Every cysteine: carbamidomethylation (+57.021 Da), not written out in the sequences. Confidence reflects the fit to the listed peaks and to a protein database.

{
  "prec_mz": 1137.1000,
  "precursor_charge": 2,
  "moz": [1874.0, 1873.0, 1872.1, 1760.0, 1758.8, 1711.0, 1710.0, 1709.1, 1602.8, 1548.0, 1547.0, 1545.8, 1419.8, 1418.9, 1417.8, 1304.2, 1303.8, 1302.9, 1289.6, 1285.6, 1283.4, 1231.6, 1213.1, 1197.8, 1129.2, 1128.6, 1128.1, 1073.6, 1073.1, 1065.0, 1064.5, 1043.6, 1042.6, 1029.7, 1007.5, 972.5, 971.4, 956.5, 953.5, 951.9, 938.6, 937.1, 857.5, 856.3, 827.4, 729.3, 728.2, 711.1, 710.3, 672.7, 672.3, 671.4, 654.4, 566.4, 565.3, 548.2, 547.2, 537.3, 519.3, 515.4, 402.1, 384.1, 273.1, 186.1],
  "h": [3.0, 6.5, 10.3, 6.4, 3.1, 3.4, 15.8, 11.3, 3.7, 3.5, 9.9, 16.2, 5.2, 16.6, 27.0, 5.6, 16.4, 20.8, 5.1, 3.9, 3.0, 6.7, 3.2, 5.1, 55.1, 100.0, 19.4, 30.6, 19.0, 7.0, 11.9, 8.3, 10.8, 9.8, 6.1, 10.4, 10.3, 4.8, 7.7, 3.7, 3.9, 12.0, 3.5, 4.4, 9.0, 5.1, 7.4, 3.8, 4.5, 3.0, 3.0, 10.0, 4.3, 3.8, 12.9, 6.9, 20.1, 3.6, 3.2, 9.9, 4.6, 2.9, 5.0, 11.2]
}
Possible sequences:
1) ESGKYYKDFLSQGVRPSALK (firm, 99%)
Monoisotopic mass: 2272.1852 Da
Bonds covered: 10 of 19
Measured neutral mass: 2272.185 Da
Fragment matches:
* 384.1 = b4-H2O
* 402.1 = b4
* 515.4 = y5
* 537.3 = a5
* 547.2 = b5-H2O
* 565.3 = b5
* 566.4 = b5 isotope
* 654.4 = y6-NH3
* 671.4 = y6
* 672.3 = y6 isotope
* 710.3 = b6-H2O
* 728.2 = b6
* 827.4 = y8
* 856.3 = b7
* 938.6 = y9-NH3
* 953.5 = b8-H2O
* 971.4 = b8
* 972.5 = b17++
* 1042.6 = y10
* 1043.6 = y10 isotope
* 1128.1 = precursor-H2O++
* 1231.6 = b10
* 1302.9 = y12
* 1303.8 = y12 isotope
* 1417.8 = y13
* 1418.9 = y13 isotope
* 1545.8 = y14
* 1547.0 = y14 isotope
* 1602.8 = b14
* 1709.1 = y15
* 1758.8 = b15
* 1872.1 = y16
* 1873.0 = y16 isotope

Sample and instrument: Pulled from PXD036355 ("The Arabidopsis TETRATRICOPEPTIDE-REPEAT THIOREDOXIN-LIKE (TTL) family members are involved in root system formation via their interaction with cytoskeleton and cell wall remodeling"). The sample under study is from Arabidopsis thaliana. The study examines how TTL3 and related TTL family members in Arabidopsis control lateral root formation, brassinosteroid response and cell wall properties. For proteomics, TTL3-GFP complexes were immunoprecipitated from seedlings and compared with free GFP controls to identify interacting proteins. Sample details: material: seedlings (2-week-old); extract: anti-GFP immunoprecipitate. Protease for the digest: trypsin. MS used: Orbitrap Fusion. Fragment m/z values are accurate only to about 0.5.